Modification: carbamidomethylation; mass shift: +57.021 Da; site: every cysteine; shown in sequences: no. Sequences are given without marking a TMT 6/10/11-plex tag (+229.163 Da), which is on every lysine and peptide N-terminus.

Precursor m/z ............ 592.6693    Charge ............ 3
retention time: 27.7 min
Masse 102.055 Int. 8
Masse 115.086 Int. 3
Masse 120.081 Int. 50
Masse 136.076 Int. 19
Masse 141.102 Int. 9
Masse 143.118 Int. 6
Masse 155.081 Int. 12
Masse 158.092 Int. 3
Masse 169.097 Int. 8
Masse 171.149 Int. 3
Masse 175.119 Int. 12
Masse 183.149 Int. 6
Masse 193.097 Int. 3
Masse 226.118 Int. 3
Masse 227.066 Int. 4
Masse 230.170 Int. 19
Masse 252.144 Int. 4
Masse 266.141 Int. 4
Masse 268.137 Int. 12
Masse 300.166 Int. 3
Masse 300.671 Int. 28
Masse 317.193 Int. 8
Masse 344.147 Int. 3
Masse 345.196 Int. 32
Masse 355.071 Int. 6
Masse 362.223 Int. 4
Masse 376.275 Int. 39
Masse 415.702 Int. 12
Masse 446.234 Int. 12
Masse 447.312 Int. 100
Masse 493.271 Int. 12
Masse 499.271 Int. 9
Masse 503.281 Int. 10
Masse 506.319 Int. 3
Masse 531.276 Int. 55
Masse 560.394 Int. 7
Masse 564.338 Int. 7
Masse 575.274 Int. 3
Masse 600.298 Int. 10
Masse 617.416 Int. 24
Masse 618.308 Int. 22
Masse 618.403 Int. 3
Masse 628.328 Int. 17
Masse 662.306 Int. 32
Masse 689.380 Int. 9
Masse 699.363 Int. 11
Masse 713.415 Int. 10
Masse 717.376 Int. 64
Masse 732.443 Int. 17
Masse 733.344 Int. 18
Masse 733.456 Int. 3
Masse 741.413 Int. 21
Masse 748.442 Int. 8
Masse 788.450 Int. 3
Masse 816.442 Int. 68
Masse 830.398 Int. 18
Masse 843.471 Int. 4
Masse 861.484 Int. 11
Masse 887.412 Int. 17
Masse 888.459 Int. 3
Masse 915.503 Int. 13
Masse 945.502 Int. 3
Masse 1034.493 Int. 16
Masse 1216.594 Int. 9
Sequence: DWSVVVEDGIAK (high, 99%)
Mass error: -0.6 ppm | Bonds covered: 11 of 11 | Observed mass: 1774.986 Da
Annotated peaks:
376.275  y1
447.312  y2
560.394  y3
617.416  y4
732.443  y5
861.484  y6
345.196  b1
531.276  b2
618.308  b3
717.376  b4
816.442  b5
915.503  b6
1216.594  b9
843.471  y6-H2O
600.298  b3-H2O
699.363  b4-H2O
503.281  a2
689.380  a4
788.450  a5
344.147  internal-VED
102.055  immonium E
230.170  tag ion
Looks chimeric with: DWPIFGPASEEAAR/3 at m/z 592.30, with y1 175.119, y3 317.193, y4 446.234, y5 575.274, b3 628.328, y6 662.306, y7 733.344, b4 741.413, y8 830.398, b6 945.502, y10 1034.493

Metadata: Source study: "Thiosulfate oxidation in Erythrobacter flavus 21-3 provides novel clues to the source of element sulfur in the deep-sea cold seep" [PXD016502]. Source organism: Qipengyuania flava. Recorded for this sample: strain: 21-3; genome: CP032228; material: cells; genotype: wild type; medium: 2216E marine broth in artificial seawater. Digestion was done with trypsin. Acquisition details: instrument Q Exactive Plus, fragmentation HCD.